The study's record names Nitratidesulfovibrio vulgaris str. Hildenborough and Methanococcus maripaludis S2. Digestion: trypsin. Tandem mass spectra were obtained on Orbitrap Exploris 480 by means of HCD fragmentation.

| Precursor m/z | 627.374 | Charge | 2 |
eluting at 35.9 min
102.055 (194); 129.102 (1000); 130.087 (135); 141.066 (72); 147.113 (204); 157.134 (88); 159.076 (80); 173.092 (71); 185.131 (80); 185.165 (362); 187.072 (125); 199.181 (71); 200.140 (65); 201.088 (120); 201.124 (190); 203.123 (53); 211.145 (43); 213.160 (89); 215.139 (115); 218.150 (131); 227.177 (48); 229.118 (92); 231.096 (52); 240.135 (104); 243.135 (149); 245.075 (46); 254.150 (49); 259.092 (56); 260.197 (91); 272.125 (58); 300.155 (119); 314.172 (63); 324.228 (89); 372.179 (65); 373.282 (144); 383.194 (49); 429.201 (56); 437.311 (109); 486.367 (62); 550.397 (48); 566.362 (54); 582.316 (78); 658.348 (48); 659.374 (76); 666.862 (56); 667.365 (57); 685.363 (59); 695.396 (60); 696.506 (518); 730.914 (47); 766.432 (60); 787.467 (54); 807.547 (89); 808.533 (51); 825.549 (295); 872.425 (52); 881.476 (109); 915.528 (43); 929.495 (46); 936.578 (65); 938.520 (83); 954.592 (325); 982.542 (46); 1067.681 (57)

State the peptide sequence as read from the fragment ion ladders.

The precursor is at m/z 627.374, its charge is 2+, and its neutral mass is 1252.733 Da.

The y ions, taken from the C-terminus, build up from water plus a proton (19.018):
y1 147.113: +128.095 = K
y2 260.197: +113.084 = L/I
y3 373.282: +113.085 = L/I
y4 486.367: +113.085 = L/I
y6 696.506: +210.139 = possibly L/I + P (order not shown)
y7 825.549: +129.043 = E
y8 954.592: +129.043 = E
y9 1067.681: +113.089 = L/I
Spacing between the final y ion and MH+: 186.06 = possibly W, or A + D, or E + G (order not shown)

b ions in order from the N-terminus, measured from a proton (1.007):
b? 187.072: +186.065 = possibly W, or A + D, or E + G (order not shown)
b? 300.155: +113.083 = L/I
b? 429.201: +129.046 = E
b? 881.476: +452.275 = a gap (residues unknown)
Mass difference, last b ion to MH+ minus H2O: 354.25 = a gap (residues unknown)

The steps fix [186.065 Da]LEE[210.139 Da]LLLK, where a mass stands for residues that they leave open. L = Leu or Ile.

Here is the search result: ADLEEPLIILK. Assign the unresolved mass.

AD weighs 186.064, for the gap of 186.065.
PL weighs 210.137, for the gap of 210.139.
Its calculated mass is 1252.728 Da, and the precursor gives 1252.733.

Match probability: 99%
Peak annotations:
147.113,y1
260.197,y2
373.282,y3
486.367,y4
696.506,y6
825.549,y7
954.592,y8
1067.681,y9
187.072,b2
300.155,b3
429.201,b4
881.476,b8
129.102,y1-H2O
130.087,y1-NH3
807.547,y7-H2O
808.533,y7-NH3
936.578,y8-H2O
159.076,a2
324.228,internal PLI
372.179,internal LEE
437.311,internal PLII
550.397,internal PLIIL
102.055,Imm-E